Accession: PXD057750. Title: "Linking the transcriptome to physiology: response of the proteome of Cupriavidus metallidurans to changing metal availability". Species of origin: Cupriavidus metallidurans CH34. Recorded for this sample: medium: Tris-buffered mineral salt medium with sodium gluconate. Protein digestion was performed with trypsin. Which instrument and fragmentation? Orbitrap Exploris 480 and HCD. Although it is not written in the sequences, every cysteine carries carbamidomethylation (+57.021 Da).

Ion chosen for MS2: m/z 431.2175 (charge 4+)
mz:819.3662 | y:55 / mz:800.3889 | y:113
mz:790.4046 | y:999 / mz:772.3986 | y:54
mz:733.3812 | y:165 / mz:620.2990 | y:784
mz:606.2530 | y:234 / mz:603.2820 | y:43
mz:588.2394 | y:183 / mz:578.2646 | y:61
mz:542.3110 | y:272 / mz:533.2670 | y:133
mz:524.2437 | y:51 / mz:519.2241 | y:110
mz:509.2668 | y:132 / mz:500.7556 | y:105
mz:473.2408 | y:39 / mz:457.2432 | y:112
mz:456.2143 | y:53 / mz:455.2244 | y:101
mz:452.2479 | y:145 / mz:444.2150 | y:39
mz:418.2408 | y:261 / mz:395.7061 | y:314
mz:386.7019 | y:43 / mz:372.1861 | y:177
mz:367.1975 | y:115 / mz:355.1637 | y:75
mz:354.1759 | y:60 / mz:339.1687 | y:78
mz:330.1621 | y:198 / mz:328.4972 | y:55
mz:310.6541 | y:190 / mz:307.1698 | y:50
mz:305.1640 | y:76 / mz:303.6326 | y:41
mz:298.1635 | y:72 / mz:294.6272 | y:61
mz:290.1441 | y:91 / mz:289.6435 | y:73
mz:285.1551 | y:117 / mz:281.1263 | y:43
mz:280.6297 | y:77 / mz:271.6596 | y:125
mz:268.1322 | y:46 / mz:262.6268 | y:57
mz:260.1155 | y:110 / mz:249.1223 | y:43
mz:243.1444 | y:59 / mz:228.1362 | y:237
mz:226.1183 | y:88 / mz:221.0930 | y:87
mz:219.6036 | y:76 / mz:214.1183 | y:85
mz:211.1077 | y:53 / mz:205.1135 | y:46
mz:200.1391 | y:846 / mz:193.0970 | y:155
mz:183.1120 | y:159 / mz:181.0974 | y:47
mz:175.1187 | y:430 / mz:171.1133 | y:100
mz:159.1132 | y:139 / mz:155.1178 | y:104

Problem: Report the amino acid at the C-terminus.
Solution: It is arginine (R).

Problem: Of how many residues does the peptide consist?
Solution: Number of residues: 15.

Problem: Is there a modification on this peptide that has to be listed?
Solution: Yes - oxidation on M4.

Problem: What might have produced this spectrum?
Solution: KNEM[Oxidation]SVNIGISDKDR, probability 0.99

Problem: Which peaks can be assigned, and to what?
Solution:
171.1133: internal IG
175.1187: y1
200.1391: internal NI-CO
214.1183: internal VN
226.1183: b2-NH3
228.1362: internal NI
243.1444: b2
260.1155: b4²⁺
285.1551: internal NIG
290.1441: y2
294.6272: b5-H2O²⁺
303.6326: b5²⁺
310.6541: y5²⁺
354.1759: b3-H2O
355.1637: b3-NH3
367.1975: y6²⁺
372.1861: b3
386.7019: y7-H2O²⁺
395.7061: y7²⁺
418.2408: y3
452.2479: y8²⁺
455.2244: b4-CH4SO
500.7556: y9-NH3²⁺
509.2668: y9²⁺
519.2241: b4
533.2670: y4
588.2394: b5-H2O
606.2530: b5
620.2990: y5
733.3812: y6
772.3986: y7-H2O
790.4046: y7
819.3662: b7